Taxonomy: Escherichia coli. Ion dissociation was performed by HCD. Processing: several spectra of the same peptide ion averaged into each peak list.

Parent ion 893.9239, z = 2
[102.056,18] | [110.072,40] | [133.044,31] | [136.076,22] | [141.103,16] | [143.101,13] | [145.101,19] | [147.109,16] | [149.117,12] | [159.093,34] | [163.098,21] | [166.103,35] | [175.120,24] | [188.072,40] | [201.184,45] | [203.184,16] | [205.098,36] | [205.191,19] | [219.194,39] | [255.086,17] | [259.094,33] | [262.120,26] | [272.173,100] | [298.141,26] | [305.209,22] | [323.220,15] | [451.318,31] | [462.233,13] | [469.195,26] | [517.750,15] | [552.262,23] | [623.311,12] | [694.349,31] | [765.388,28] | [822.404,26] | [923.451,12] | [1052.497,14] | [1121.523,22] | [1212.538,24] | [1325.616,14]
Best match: (+304.21)-SC(+57.02)AAAGTEC(+57.02)LISGW 99%
Elemental formula: C68[13C]7H119N20[15N]O25S2; Calculated monoisotopic mass: 1785.8333 Da; Matched intensity: 36%
Fragment matches: imm(E) 102.056, imm(C(cam)) 133.044, imm(W) 159.093, y1 205.098, y2 262.120, cleaved tag 305.209, y4 462.233, b2 552.262, b3 623.311, b4 694.349, b5 765.388, b6 822.404, b7 923.451, b8 1052.497, b9 1212.538, b10 1325.616